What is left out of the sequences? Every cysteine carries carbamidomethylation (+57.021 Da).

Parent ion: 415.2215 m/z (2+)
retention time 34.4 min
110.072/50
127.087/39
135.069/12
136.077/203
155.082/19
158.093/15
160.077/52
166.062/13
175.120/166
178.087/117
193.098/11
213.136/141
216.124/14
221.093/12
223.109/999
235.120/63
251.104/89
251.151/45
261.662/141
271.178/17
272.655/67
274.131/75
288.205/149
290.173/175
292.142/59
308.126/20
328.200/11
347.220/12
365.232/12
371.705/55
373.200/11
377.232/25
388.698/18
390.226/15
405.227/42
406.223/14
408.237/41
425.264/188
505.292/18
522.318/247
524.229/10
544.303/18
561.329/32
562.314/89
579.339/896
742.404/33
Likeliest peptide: SYGPHLR
Confidence: confident, 99%
Alternatives: none in contention
Modifications: none; Molecular formula: C37H56N12O10; Calculated mass: 828.4242 Da; Precursor mass error: +5.1 ppm; Order not shown by the fragments: none
Peak labels:
110.072/50 = H immonium
127.087/39 = internal GP-CO
135.069/12 = ?
136.077/203 = Y immonium
155.082/19 = internal GP
158.093/15 = y1-NH3
160.077/52 = ?
166.062/13 = ?
175.120/166 = y1
178.087/117 = ?
193.098/11 = internal YG-CO
213.136/141 = ?
216.124/14 = ?
221.093/12 = internal YG
223.109/999 = a2
235.120/63 = internal PH
251.104/89 = b2
251.151/45 = internal HL
261.662/141 = y4^2+
271.178/17 = y2-NH3
272.655/67 = ?
274.131/75 = ?
288.205/149 = y2
290.173/175 = y5^2+
292.142/59 = internal GPH
308.126/20 = b3
328.200/11 = ?
347.220/12 = ?
365.232/12 = ?
371.705/55 = y6^2+
373.200/11 = ?
377.232/25 = ?
388.698/18 = ?
390.226/15 = ?
405.227/42 = internal GPHL
406.223/14 = ?
408.237/41 = y3-NH3
425.264/188 = y3
505.292/18 = y4-NH3
522.318/247 = y4
524.229/10 = b5-H2O
544.303/18 = ?
561.329/32 = ?
562.314/89 = y5-NH3
579.339/896 = y5
742.404/33 = y6

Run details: The sample analysed here came from Homo sapiens. The experiment used HCD for fragmentation.